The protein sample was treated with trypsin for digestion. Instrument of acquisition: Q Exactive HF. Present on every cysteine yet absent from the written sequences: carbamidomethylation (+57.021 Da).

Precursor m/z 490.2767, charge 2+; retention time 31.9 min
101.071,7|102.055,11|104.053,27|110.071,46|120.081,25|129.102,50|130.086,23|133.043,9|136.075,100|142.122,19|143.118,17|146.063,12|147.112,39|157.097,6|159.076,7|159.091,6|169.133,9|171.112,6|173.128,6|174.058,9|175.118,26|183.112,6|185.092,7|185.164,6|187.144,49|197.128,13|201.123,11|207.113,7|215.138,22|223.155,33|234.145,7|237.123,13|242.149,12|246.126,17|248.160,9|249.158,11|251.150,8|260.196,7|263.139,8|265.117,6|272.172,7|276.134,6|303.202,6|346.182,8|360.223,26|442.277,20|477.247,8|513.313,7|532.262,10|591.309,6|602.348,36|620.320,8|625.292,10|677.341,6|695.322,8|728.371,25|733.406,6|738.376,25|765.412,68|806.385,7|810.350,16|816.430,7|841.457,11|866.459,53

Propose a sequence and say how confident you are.
ITYLEGGVK (confidence 0.99)

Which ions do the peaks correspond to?
m/z 102.055: immonium E
m/z 129.102: y1-H2O
m/z 130.086: y1-NH3
m/z 136.075: immonium Y
m/z 147.112: y1
m/z 157.097: internal GV
m/z 187.144: a2
m/z 197.128: b2-H2O
m/z 215.138: b2
m/z 237.123: internal TY-CO
m/z 265.117: internal TY
m/z 303.202: y3
m/z 360.223: y4
m/z 602.348: y6
m/z 765.412: y7
m/z 866.459: y8

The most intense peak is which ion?
At m/z 136.075 the ion is immonium Y, which denotes the immonium ion of tyrosine.

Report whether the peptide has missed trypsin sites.
There are none.

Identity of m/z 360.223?
At m/z 360.223: y4, corresponding to the last 4 residues (GGVK), charge 1+.

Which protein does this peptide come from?
Gelsolin-like protein 1 (LOC116299199, A0A6P8I8X3, Actinia tenebrosa), residues 145 to 153.